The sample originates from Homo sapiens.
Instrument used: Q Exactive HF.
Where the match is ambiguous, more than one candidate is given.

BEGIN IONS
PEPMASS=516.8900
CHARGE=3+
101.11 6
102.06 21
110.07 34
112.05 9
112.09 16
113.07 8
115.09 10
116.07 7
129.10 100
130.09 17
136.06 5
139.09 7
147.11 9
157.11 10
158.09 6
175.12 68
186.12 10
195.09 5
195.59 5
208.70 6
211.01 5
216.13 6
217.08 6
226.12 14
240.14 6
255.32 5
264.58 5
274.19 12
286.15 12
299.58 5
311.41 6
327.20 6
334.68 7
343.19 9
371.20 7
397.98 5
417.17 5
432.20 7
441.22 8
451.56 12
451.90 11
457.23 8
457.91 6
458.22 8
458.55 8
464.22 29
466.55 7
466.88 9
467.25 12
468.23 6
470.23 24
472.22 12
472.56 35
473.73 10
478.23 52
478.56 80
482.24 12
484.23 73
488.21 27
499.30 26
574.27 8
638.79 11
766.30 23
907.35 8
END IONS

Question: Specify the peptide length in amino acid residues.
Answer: It contains 11 residues.

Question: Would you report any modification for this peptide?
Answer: Yes. To be listed: phosphorylation on S8.

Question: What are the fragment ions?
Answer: a1 (102.06) | imm(R-NH3) (112.09) | y1-H2O (157.11) | y1-NH3 (158.09) | y1 (175.12) | b2 (286.15) | y5-H3PO4++ (343.19) | y7-H3PO4++ (482.24) | precursor-H3PO4+++ (484.23) | b4 (488.21) | b9-H3PO4++ (574.27) | b10-H3PO4++ (638.79) | b6 (766.30)

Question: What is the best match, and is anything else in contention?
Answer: ERSDYDRS[+79.9663]RER (prob. 99%)

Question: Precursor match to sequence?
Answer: With a calculated m/z of 516.8899, the error comes to +0.2 ppm.

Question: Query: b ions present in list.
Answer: b2, b4 and b6.

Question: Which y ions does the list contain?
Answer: y1.